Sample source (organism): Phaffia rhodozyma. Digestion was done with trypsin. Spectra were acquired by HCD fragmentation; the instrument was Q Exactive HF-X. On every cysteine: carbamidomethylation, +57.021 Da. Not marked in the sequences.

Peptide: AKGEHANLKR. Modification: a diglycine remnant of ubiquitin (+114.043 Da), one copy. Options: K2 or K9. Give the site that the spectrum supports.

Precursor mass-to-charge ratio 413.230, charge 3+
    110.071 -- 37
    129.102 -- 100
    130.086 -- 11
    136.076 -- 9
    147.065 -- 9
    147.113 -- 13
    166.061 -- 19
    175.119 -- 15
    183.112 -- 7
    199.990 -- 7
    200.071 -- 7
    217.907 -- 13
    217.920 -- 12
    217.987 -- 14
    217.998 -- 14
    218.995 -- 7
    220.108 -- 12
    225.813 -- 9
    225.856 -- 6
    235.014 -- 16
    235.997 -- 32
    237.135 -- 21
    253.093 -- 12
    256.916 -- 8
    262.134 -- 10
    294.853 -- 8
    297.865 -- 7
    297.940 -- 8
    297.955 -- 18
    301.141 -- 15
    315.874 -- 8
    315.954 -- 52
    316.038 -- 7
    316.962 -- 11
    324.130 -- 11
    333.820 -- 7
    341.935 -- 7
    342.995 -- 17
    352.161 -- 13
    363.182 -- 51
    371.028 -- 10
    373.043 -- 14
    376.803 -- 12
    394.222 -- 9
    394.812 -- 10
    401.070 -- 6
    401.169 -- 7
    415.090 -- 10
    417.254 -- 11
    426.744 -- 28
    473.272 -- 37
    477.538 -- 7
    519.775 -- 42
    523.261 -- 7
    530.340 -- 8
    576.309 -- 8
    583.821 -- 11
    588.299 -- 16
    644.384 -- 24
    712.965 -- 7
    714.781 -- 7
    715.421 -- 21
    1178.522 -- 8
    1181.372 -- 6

The site of modification is K9; the peptide is AKGEHANLK[+114.0429]R. The ion evidence from y6++ at 426.744, y8++ at 519.775 and y4 at 644.384 matches a modified K9 and not a modification on K2.

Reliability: almost certain
Fragment assignments: 175.119: y1 +R | 417.254: y2 +K[+114.0429] | 530.340: y3 +L | 644.384: y4 +N | 715.421: y5 +A | 426.744: y6++ +H | 519.775: y8++ +GE | 583.821: y9++ +K | 523.261: b5 | 262.134: b5++ | 183.112: b2-NH3 | 324.130: internal-GEH | 110.071: imm. H